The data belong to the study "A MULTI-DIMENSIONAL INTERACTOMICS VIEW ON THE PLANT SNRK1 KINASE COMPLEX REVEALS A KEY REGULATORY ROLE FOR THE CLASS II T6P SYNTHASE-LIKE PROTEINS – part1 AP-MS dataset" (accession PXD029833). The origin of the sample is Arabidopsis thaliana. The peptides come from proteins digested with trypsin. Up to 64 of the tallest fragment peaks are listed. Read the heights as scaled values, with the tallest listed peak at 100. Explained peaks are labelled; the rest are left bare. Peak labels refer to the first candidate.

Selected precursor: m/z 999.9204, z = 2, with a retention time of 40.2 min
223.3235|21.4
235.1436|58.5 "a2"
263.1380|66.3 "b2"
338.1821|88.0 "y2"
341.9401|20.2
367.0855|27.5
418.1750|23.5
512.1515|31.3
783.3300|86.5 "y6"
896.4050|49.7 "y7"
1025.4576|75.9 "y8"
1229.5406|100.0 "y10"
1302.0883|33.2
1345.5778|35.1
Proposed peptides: {"VYYNDDGFELSENDYR": "90%"}
Precursor error: -0.8 ppm
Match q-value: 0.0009
Order not shown by the fragments: V1-Y2, Y3-D6, G7-F8, S11-D14, Y15-R16